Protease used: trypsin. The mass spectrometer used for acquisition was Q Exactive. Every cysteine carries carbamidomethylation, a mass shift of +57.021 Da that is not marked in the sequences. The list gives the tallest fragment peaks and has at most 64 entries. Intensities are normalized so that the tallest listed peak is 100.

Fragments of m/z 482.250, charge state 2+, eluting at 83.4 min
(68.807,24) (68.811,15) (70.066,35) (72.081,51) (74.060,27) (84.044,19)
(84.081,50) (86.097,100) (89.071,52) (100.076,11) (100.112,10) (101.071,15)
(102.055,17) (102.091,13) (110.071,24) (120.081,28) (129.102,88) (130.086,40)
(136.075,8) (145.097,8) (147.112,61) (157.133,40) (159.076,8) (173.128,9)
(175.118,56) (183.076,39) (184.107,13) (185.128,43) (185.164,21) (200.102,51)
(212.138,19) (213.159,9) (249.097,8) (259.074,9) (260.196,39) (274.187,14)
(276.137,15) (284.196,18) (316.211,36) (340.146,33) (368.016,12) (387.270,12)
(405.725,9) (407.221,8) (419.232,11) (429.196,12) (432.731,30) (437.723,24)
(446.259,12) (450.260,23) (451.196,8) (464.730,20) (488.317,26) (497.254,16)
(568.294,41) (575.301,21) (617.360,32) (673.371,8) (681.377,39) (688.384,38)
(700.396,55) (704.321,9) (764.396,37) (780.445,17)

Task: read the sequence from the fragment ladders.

The precursor at m/z 482.250 with charge 2+ has a neutral mass of 962.485 Da.

Starting from water plus a proton (19.018), the y series reads from the C-terminus:
y1 175.118: +156.100 = R
y2 274.187: +99.069 = V
y3 387.270: +113.083 = L/I
y4 488.317: +101.047 = T
y5 617.360: +129.043 = E
y6 764.396: +147.036 = M(+15.99)
What remains between the final y ion and the whole peptide (MH+)? 199.10 = a gap, perhaps A + Q

These singly charged ions give only part of the sequence: [gap 199.10]M[Oxidation]ETLVR. Any L could be I.

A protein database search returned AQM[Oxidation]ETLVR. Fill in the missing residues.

AQ weighs 199.096, for the gap of 199.10.
Calculated mass 962.486 Da; observed 962.485 Da.

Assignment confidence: near certain, 99%
Fragment annotation:
m/z 175.118: y1+
m/z 274.187: y2+
m/z 387.270: y3+
m/z 488.317: y4+
m/z 617.360: y5+
m/z 764.396: y6+
m/z 200.102: b2+
m/z 700.396: y6-CH4SO+
m/z 437.723: y7-H2O++
m/z 183.076: b2-NH3+
m/z 72.081: V immonium
m/z 74.060: T immonium
m/z 84.044: E-H2O immonium
m/z 86.097: L/I immonium
m/z 101.071: Q immonium
m/z 102.055: E immonium
Looks chimeric with: M[Oxidation]KLEGELK (2+, m/z 482.26): y1+ 147.112, y2+ 260.196, b2+ 276.137, y4+ 446.259, y5+ 575.301, y6+ 688.384, b6+ 704.321